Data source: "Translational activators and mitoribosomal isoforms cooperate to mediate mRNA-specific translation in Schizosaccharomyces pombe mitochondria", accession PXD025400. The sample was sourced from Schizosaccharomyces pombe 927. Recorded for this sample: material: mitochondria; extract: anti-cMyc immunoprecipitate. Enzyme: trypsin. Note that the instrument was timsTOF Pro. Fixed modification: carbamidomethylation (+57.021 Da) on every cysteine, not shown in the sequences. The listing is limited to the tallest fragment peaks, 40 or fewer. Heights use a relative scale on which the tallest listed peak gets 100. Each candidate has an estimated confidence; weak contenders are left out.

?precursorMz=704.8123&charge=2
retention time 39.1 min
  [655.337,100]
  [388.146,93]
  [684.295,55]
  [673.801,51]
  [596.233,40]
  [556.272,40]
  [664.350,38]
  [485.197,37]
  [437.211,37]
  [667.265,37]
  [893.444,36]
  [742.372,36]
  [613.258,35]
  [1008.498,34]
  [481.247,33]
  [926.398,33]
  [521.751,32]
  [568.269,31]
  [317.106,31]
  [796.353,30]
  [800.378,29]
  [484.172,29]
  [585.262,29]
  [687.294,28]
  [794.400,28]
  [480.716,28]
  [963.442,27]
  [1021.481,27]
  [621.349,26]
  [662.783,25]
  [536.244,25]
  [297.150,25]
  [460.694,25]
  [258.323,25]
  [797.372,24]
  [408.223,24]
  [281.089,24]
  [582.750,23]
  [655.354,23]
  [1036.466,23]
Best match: DSNAPGAAGTTVSSSS
Confidence: probable, 90%
Other contenders: none in contention
PTMs: none | Chemical formula: C54H89N17O27 | Calculated monoisotopic mass: 1407.6114 Da | Error: -0.9 ppm | Bond coverage: 5 of 15 | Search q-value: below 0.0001 | Neutral mass: 1407.610 Da | Residues whose order the peaks leave open: D1-N3, G6-A7, G9-S16
Ions assigned: b3 at 317.106, b4 at 388.146, b5 at 485.197, a7 at 585.262, b7-NH3 at 596.233, b7 at 613.258, b8-NH3 at 667.265, b8 at 684.295, y12 at 1021.481